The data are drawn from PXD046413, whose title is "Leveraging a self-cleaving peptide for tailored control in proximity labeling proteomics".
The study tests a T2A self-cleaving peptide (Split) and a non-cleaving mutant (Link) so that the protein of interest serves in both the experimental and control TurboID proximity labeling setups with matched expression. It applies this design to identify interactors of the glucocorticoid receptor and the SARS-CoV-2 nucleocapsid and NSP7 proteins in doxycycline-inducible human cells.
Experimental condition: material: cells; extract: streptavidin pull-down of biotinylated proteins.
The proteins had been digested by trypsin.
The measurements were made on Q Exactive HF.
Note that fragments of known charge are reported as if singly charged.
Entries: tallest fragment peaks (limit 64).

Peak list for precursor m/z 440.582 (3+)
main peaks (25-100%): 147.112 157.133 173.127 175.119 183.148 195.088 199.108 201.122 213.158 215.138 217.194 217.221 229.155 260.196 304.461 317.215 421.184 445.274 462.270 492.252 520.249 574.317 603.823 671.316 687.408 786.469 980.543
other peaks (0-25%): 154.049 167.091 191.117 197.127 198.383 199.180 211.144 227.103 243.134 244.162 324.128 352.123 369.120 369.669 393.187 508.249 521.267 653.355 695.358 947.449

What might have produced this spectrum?
  LPEGHVLEGAGLK (prob. 99%)

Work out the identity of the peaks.
ion	m/z
y1	147.11
a2	183.15
b2	211.14
y2	260.20
y3	317.22
int(EGH)	324.13
int(PEGH)	421.18
y5	445.27
y9++	462.27
int(PEGHV)	520.25
y6	574.32
y12++	603.82
y7	687.41
y8	786.47
y10	980.54

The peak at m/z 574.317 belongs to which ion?
The signal at m/z 574.317 corresponds to y6, namely the last 6 residues (EGAGLK), charge 1+.